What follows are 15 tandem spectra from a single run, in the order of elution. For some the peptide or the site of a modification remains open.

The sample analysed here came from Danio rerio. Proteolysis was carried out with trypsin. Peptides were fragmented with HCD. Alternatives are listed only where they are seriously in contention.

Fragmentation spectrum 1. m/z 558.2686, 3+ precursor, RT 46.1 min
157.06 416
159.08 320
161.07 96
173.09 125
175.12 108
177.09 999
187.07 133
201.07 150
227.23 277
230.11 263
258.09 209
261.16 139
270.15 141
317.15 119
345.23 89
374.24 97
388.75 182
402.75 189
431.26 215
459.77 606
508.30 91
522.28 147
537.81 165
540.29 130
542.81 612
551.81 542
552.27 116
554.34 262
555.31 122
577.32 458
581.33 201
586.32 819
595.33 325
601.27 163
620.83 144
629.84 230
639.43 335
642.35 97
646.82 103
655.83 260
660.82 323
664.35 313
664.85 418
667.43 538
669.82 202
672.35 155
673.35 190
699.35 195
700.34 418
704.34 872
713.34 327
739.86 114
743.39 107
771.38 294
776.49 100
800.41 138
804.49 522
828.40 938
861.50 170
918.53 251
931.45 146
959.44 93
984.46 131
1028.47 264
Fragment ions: 177.09 = y2 +TG, 554.34 = b5, 667.43 = b6 +L, 804.49 = b7 +H, 402.75 = b7++, 861.50 = b8 +G, 431.26 = b8++, 918.53 = b9 +G, 459.77 = b9++, 508.30 = b10++ +P, 551.81 = b11++ +S, 595.33 = b12++ +S, 669.82 = b13++ +C[+45.9877], 713.34 = b14++ +S, 159.08 = y2-H2O, 230.11 = y3-H2O, 317.15 = y4-H2O, 542.81 = b11-H2O++, 586.32 = b12-H2O++, 660.82 = b13-H2O++, 704.34 = b14-H2O++, 739.86 = b15-H2O++, 639.43 = a6, 776.49 = a7, 552.27 = prec-H2O+++, 173.09 = int. AT
Likeliest peptide: RVLGQLHGGPSSC[+45.9877]SATG
Est. probability: 90%

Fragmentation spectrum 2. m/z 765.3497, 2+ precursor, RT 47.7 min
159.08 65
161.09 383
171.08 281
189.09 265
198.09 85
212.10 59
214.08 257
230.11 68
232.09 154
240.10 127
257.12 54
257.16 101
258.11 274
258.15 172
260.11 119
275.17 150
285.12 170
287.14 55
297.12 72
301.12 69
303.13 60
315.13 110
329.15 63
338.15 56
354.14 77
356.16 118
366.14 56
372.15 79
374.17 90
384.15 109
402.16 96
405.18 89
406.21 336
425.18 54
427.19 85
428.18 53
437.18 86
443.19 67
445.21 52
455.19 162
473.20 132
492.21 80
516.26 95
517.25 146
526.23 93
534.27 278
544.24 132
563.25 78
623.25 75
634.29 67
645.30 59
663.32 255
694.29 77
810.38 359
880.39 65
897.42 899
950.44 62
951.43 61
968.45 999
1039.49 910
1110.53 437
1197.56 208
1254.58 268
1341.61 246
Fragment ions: 275.17 = y2 +QK, 406.21 = y3 +M, 534.27 = y4 +Q, 663.32 = y5 +E, 810.38 = y6 +F, 897.42 = y7 +S, 968.45 = y8 +A, 1039.49 = y9 +A, 1110.53 = y10 +A, 1197.56 = y11 +S, 1254.58 = y12 +G, 1341.61 = y13 +S, 189.09 = b2 +TS, 257.16 = y2-H2O, 258.15 = y2-NH3, 516.26 = y4-H2O, 517.25 = y4-NH3, 645.30 = y5-H2O, 880.39 = y7-NH3, 950.44 = y8-H2O, 951.43 = y8-NH3, 171.08 = b2-H2O, 258.11 = b3-H2O, 315.13 = b4-H2O, 402.16 = b5-H2O, 473.20 = b6-H2O, 544.24 = b7-H2O, 161.09 = a2, 159.08 = int. SA, 212.10 = int. SAA-H2O, 214.08 = int. SSG-H2O, 230.11 = int. SAA, 232.09 = int. SSG, 260.11 = int. QM, 287.14 = int. GSAA, 303.13 = int. SGSA, 405.18 = int. FEQ, 492.21 = int. SFEQ
Likeliest peptide: TSSGSAAASFEQMQK
Est. probability: 99%

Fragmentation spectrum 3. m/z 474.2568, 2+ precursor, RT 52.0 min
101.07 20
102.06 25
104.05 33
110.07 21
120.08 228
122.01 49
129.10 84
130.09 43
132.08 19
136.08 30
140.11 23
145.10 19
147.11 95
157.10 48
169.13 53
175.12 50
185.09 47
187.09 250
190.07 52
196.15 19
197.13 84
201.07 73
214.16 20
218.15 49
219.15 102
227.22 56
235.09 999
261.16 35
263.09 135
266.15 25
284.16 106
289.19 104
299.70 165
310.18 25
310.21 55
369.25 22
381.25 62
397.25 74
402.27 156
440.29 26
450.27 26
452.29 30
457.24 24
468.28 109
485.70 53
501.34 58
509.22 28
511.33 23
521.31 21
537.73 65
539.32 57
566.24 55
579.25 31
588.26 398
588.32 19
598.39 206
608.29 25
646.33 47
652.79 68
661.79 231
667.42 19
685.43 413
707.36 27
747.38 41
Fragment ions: 147.11 = y1 +K, 218.15 = y2 +A, 289.19 = y3 +A, 402.27 = y4 +L, 501.34 = y5 +V, 598.39 = y6 +P, 299.70 = y6++, 685.43 = y7 +S, 263.09 = b2 +C[+45.9877]I, 129.10 = y1-H2O, 130.09 = y1-NH3, 667.42 = y7-H2O, 122.01 = a1, 235.09 = a2, 157.10 = int. SP-CO, 169.13 = int. PV-CO, 185.09 = int. SP, 197.13 = int. PV, 266.15 = int. SPV-H2O, 284.16 = int. SPV, 310.21 = int. PVL, 381.25 = int. PVLA, 397.25 = int. ISPV, 452.29 = int. PVLAA
Likeliest peptide: C[+45.9877]ISPVLAAK
Est. probability: 90%

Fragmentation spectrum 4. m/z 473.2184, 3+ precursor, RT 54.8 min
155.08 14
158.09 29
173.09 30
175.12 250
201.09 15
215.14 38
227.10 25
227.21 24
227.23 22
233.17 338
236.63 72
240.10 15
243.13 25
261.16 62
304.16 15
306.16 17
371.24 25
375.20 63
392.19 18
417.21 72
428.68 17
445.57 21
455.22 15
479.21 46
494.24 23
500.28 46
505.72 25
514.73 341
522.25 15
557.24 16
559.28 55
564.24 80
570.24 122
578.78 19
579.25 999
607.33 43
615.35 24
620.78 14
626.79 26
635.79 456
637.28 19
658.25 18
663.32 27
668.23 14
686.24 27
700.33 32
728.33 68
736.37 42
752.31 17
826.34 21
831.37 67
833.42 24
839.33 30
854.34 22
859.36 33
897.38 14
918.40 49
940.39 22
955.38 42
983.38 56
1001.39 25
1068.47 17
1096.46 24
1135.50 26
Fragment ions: -
Likeliest peptide: unidentified

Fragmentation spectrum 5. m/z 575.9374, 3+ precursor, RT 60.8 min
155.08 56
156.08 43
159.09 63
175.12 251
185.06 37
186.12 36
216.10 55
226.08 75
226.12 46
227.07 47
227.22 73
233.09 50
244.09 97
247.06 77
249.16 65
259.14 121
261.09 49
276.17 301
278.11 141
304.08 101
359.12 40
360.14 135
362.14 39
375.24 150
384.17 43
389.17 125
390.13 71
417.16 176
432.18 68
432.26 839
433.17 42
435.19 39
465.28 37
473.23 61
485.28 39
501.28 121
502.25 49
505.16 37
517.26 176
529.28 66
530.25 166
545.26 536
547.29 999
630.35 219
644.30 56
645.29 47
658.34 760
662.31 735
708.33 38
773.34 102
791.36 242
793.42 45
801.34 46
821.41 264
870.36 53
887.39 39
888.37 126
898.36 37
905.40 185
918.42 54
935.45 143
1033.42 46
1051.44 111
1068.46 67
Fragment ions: 175.12 = y1 +R, 276.17 = y2 +T, 375.24 = y3 +V, 432.26 = y4 +G, 547.29 = y5 +N[+0.9840], 662.31 = y6 +D, 791.36 = y7 +E, 905.40 = y8 +N, 1068.46 = y9 +Y, 186.12 = b2 +KG, 432.18 = b4 +PC[+45.9877], 545.26 = b5 +I, 658.34 = b6 +I, 821.41 = b7 +Y, 935.45 = b8 +N, 259.14 = y2-NH3, 529.28 = y5-H2O, 530.25 = y5-NH3, 644.30 = y6-H2O, 645.29 = y6-NH3, 773.34 = y7-H2O, 887.39 = y8-H2O, 888.37 = y8-NH3, 1051.44 = y9-NH3, 918.42 = b8-NH3, 517.26 = a5, 630.35 = a6, 155.08 = int. GP, 216.10 = int. NE-CO, 226.08 = int. NE-H2O, 244.09 = int. NE, 247.06 = int. PC[+45.9877], 278.11 = int. YN, 304.08 = int. GPC[+45.9877], 359.12 = int. NED, 360.14 = int. PC[+45.9877]I, 417.16 = int. GPC[+45.9877]I, 473.23 = int. PC[+45.9877]II
Likeliest peptide: KGPC[+45.9877]IIYNEDN[+0.9840]GVTR
Est. probability: 90%

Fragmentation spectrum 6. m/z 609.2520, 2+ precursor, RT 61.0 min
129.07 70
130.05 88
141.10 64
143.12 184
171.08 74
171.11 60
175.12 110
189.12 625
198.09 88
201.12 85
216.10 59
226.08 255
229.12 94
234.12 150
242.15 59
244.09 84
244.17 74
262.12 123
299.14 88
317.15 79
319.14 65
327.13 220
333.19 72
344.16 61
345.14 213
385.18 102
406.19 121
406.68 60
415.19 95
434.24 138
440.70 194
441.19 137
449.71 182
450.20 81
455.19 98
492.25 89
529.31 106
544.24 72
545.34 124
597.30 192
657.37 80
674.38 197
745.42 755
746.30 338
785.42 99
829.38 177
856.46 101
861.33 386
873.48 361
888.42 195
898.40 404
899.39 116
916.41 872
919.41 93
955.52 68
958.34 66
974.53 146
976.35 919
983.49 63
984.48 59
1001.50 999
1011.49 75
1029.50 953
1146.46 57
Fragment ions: 175.12 = y1 +R, 333.19 = y3 +SA, 434.24 = y4 +T, 597.30 = y5 +Y, 746.30 = y6 +C[+45.9877], 861.33 = y7 +D, 976.35 = y8 +D, 1146.46 = y10 +GI, 129.07 = b2 +AG, 242.15 = b3 +I, 958.34 = y8-H2O
Likeliest peptide: AGIDDC[+45.9877]YTSAR
Est. probability: 90%

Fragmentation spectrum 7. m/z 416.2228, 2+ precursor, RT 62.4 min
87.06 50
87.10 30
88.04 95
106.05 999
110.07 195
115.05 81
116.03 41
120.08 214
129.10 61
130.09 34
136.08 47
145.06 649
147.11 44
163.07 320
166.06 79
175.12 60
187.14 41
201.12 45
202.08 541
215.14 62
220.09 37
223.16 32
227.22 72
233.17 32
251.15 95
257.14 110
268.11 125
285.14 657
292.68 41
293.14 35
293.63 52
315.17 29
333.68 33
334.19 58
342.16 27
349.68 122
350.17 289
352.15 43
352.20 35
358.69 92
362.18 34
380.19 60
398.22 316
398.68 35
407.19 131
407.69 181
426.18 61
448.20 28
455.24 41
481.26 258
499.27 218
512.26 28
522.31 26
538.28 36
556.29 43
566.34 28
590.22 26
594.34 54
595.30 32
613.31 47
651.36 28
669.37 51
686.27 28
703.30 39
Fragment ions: 106.05 = y1 +S, 163.07 = y2 +G, 220.09 = y3 +G, 285.14 = b2 +FH, 398.22 = b3 +L, 499.27 = b4 +T, 669.37 = b6 +IG, 88.04 = y1-H2O, 145.06 = y2-H2O, 202.08 = y3-H2O, 315.17 = y4-H2O, 333.68 = y7-H2O++, 481.26 = b4-H2O, 594.34 = b5-H2O, 651.36 = b6-H2O, 257.14 = a2, 87.06 = int. GG-CO, 115.05 = int. GG, 187.14 = int. LT-CO, 215.14 = int. LT, 223.16 = int. HL-CO, 251.15 = int. HL, 334.19 = int. HLT-H2O, 352.20 = int. HLT, 110.07 = imm. H, 120.08 = imm. F
Likeliest peptide: FHLTIGGS
Est. probability: 99%

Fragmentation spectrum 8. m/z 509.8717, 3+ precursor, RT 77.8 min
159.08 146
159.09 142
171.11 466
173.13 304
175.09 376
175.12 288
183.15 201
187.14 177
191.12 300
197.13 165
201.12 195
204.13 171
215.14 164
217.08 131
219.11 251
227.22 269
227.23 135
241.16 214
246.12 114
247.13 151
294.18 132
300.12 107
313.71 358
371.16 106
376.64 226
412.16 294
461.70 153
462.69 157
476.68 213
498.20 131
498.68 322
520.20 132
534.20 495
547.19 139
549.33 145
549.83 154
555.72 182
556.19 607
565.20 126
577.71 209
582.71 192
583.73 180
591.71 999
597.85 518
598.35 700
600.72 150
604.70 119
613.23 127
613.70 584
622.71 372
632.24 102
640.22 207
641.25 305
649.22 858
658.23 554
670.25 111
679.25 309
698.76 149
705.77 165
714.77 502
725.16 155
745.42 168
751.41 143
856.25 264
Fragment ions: 247.13 = y2 +DL, 856.25 = y7, 171.11 = b2 +VA, 751.41 = b8-H2O
Likeliest peptide: VASETALPDEDDDL and a calcium ion in place of two protons (+37.947 Da), position not fixed by the fragments
Est. probability: 30%

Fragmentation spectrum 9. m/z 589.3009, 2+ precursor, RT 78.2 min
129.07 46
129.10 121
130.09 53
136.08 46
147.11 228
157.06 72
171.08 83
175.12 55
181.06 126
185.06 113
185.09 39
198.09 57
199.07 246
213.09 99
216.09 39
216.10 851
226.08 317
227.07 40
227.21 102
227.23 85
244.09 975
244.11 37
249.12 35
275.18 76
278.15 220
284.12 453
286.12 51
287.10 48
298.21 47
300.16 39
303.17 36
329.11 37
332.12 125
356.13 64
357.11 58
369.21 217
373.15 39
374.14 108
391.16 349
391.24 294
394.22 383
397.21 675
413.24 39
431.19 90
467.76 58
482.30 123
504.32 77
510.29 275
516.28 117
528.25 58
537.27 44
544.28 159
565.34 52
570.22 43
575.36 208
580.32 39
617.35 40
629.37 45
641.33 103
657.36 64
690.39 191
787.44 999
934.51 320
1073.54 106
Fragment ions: 147.11 = y1 +K, 278.15 = y2 +M, 391.24 = y3 +I, 504.32 = y4 +I, 575.36 = y5 +A, 690.39 = y6 +D, 787.44 = y7 +P, 394.22 = y7++, 934.51 = y8 +F, 467.76 = y8++, 244.09 = b2 +NE, 391.16 = b3 +F, 129.10 = y1-H2O, 130.09 = y1-NH3, 226.08 = b2-H2O, 227.07 = b2-NH3, 373.15 = b3-H2O, 374.14 = b3-NH3, 216.10 = a2, 185.09 = int. PD-CO, 213.09 = int. PD, 284.12 = int. PDA, 298.21 = int. AII, 300.16 = int. DAI, 397.21 = int. PDAI, 413.24 = int. DAII, 431.19 = int. FPDA, 510.29 = int. PDAII, 641.33 = int. PDAIIM
Likeliest peptide: NEFPDAIIMK
Est. probability: 99%

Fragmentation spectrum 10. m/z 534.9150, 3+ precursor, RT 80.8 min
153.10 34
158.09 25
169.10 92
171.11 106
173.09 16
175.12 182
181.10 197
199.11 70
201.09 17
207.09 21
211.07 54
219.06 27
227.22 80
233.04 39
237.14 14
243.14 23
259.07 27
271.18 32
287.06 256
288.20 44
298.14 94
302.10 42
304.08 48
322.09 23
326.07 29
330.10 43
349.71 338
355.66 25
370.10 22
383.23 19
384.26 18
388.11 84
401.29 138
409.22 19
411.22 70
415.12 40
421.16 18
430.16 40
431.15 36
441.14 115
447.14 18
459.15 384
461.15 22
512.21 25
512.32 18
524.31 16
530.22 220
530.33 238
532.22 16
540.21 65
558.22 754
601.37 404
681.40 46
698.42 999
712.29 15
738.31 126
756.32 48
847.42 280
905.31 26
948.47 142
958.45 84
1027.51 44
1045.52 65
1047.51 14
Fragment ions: 175.12 = y1 +R, 288.20 = y2 +L, 401.29 = y3 +L, 530.33 = y4 +E, 601.37 = y5 +A, 698.42 = y6 +P, 349.71 = y6++, 847.42 = y7 +C[+45.9877], 948.47 = y8 +T, 1045.52 = y9 +P, 287.06 = b2 +HC[+45.9877], 388.11 = b3 +T, 459.15 = b4 +A, 558.22 = b5 +V, 756.32 = b7 +PT, 905.31 = b8 +C[+45.9877], 158.09 = y1-NH3, 271.18 = y2-NH3, 384.26 = y3-NH3, 512.32 = y4-H2O, 681.40 = y6-NH3, 1027.51 = y9-H2O, 370.10 = b3-H2O, 441.14 = b4-H2O, 540.21 = b5-H2O, 738.31 = b7-H2O, 259.07 = a2, 431.15 = a4, 530.22 = a5, 169.10 = int. PA, 171.11 = int. AV, 173.09 = int. TA, 181.10 = int. PT-H2O, 199.11 = int. PT, 201.09 = int. AE, 243.14 = int. EL, 298.14 = int. PAE, 304.08 = int. C[+45.9877]TA-H2O, 322.09 = int. C[+45.9877]TA, 411.22 = int. PAEL, 421.16 = int. C[+45.9877]TAV, 447.14 = int. C[+45.9877]PAE, 524.31 = int. PAELL
Likeliest peptide: HC[+45.9877]TAVPTC[+45.9877]PAELLR
Est. probability: 90%

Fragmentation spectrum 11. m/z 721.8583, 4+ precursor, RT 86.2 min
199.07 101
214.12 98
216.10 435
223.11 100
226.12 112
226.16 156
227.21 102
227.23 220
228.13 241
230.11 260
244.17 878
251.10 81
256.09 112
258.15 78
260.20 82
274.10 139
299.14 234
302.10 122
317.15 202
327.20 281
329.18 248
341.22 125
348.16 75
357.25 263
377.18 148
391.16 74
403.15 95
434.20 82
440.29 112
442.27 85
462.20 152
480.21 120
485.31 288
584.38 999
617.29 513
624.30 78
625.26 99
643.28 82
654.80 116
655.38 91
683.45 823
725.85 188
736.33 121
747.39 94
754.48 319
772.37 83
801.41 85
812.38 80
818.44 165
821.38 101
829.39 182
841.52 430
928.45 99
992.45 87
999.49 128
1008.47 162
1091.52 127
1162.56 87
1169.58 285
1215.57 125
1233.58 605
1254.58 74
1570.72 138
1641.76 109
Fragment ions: 244.17 = y2 +PK, 357.25 = y3 +L, 485.31 = y4 +Q, 584.38 = y5 +V, 683.45 = y6 +V, 754.48 = y7 +A, 841.52 = y8 +S, 928.45 = y26+++, 230.11 = b3 +TGA, 317.15 = b4 +S, 480.21 = b5 +Y, 643.28 = b6 +Y, 654.80 = b12++, 736.33 = b13++ +Y, 1570.72 = b14 +V, 1641.76 = b15 +A, 821.38 = b15++, 226.16 = y2-H2O, 299.14 = b4-H2O, 462.20 = b5-H2O, 625.26 = b6-H2O, 812.38 = b15-H2O++, 216.10 = int. GAS, 223.11 = int. SY-CO, 228.13 = int. VQ, 251.10 = int. SY, 256.09 = int. TN[Deamidated]G-H2O, 258.15 = int. SAV, 274.10 = int. TN[Deamidated]G, 302.10 = int. N[Deamidated]GE, 327.20 = int. VVQ, 341.22 = int. VQL, 403.15 = int. TN[Deamidated]GE, 440.29 = int. VVQL
Likeliest peptide: TGASYYGEQTLHYVATN[Deamidated]GESAVVQLPK
Est. probability: 90%

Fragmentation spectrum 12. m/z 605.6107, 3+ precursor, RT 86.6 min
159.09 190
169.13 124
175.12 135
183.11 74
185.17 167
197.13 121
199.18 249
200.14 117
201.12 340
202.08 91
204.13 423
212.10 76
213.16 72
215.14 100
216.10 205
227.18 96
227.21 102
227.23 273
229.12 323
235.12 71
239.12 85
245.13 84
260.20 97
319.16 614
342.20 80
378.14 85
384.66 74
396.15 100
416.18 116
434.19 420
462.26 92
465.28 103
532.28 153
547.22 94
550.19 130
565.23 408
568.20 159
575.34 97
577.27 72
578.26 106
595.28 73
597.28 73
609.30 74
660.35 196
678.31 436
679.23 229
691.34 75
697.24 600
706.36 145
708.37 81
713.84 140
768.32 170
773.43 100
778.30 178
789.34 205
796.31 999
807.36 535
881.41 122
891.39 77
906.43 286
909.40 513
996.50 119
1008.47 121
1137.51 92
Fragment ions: 204.13 = y2 +GK, 319.16 = y3 +N[Deamidated], 434.19 = y4 +D, 565.23 = y5 +M, 678.31 = y6 +L, 807.36 = y7 +E, 906.43 = y8 +V, 396.15 = b3 +EEH, 568.20 = b5 +GD, 697.24 = b6 +E, 796.31 = b7 +V, 909.40 = b8 +L, 1008.47 = b9 +V, 1137.51 = b10 +E, 416.18 = y4-H2O, 547.22 = y5-H2O, 789.34 = y7-H2O, 378.14 = b3-H2O, 550.19 = b5-H2O, 679.23 = b6-H2O, 778.30 = b7-H2O, 891.39 = b8-H2O, 768.32 = a7, 881.41 = a8, 185.17 = int. VL-CO, 201.12 = int. EV-CO, 213.16 = int. VL, 229.12 = int. EV, 245.13 = int. LM, 342.20 = int. EVL
Likeliest peptide: EEHGDEVLVELMDN[Deamidated]GK
Est. probability: 99%

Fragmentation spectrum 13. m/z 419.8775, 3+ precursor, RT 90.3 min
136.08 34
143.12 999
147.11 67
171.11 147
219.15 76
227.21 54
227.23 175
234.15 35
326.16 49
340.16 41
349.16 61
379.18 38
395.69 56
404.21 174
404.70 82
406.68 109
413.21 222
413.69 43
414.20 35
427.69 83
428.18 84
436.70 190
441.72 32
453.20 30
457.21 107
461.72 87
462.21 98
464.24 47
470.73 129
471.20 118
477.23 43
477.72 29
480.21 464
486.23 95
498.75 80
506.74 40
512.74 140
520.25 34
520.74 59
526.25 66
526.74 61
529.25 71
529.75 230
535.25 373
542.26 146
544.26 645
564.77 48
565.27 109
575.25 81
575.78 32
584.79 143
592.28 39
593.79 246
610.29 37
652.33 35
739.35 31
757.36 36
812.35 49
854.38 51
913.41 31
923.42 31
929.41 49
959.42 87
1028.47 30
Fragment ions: -
Likeliest peptide: none found

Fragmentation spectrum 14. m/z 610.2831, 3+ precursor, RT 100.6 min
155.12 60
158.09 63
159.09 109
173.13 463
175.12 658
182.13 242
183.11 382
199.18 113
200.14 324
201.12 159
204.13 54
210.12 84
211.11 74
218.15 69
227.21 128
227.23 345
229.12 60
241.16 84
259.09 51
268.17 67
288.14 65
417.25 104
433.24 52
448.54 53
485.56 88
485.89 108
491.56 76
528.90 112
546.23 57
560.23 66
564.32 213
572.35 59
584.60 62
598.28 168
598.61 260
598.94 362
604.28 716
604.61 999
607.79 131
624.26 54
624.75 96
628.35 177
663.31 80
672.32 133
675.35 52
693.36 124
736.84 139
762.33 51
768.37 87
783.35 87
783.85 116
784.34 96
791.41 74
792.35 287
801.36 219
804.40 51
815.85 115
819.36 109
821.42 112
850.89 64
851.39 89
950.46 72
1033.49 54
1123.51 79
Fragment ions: 175.12 = y1 +R, 417.25 = y3 +LE, 564.32 = y4 +F, 693.36 = y5 +E, 821.42 = y6 +Q, 607.79 = y9++ +LLE[Cation:Ca], 672.32 = y10++ +E, 736.84 = y11++ +E, 491.56 = y11+++, 801.36 = y12++ +E, 850.89 = y13++ +V, 158.09 = y1-NH3, 675.35 = y5-H2O, 663.31 = y10-H2O++, 792.35 = y12-H2O++, 210.12 = b2-H2O, 211.11 = b2-NH3, 200.14 = a2, 604.28 = prec-H2O+++, 604.61 = prec-NH3+++, 201.12 = int. VE-CO, 229.12 = int. VE, 259.09 = int. EE, 851.39 = y13++ iso1
Likeliest peptide: QVEEELLEQEFLER with a calcium ion in place of two protons (+37.947 Da); the site is not settled
Est. probability: 90%

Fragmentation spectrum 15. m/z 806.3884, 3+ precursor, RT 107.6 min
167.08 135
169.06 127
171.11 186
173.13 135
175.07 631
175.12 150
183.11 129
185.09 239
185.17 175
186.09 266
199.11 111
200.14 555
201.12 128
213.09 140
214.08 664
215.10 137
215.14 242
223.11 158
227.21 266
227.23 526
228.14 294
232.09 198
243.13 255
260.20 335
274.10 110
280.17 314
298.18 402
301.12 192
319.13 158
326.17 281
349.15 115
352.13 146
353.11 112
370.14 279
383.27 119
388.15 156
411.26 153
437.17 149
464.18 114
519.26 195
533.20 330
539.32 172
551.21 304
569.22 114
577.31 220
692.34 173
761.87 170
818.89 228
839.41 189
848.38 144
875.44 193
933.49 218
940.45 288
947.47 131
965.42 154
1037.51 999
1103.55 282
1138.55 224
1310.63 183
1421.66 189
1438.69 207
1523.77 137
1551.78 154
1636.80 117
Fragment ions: 175.12 = y1 +R, 577.31 = y5, 692.34 = y6 +D, 839.41 = y7 +F, 940.45 = y8 +T, 1037.51 = y9 +P, 519.26 = y9++, 1138.55 = y10 +T, 243.13 = b2 +IE, 965.42 = b8, 215.14 = a2, 280.17 = int. VTP-H2O, 298.18 = int. VTP
Likeliest peptide: IEFETSEEVDVTPTFDTMGLR at M+1
Est. probability: 90%